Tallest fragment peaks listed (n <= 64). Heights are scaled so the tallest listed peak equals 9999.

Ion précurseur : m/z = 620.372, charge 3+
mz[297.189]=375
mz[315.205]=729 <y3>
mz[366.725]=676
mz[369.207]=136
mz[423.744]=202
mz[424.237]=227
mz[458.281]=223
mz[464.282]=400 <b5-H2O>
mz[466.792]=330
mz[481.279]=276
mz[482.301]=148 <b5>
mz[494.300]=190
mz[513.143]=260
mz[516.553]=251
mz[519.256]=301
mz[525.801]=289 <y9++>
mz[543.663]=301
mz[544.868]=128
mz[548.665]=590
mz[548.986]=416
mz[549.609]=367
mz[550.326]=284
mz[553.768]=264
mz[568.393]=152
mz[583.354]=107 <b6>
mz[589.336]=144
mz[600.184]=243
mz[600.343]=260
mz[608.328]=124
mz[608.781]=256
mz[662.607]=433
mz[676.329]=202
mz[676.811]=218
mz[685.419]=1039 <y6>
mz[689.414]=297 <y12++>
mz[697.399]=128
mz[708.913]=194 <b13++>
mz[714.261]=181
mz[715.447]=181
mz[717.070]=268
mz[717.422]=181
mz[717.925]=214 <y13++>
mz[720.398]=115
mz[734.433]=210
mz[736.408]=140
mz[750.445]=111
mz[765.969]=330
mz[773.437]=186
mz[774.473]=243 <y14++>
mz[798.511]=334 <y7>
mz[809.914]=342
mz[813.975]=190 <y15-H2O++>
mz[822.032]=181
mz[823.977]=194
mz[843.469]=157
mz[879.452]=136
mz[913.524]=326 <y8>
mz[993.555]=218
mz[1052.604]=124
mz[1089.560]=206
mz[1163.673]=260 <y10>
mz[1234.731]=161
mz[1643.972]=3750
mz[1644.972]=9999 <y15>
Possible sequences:
* TLPIGTIIHN(+0.98)IELKPAK: very likely, 95%
Theoretical neutral mass: 1858.0928 Da; Share of listed intensity explained: 49%; Bond coverage: 12 of 16; Protein match: Large ribosomal subunit protein uL2 (rplB, B8H4D7); Protein positions: 134-150; Observed mass: 1858.094 Da; Residues the ladder does not order: T1-L2, E12-L13, P15-K17

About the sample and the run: The sample was sourced from Caulobacter vibrioides NA1000. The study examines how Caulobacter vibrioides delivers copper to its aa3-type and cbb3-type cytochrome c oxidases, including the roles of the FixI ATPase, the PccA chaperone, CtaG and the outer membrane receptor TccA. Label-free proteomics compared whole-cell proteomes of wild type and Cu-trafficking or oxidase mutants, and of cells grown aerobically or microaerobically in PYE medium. Conditions of this sample: strain: NA1000; material: whole cells. Cleaved with trypsin. Mass spectrometer used: timsTOF Pro.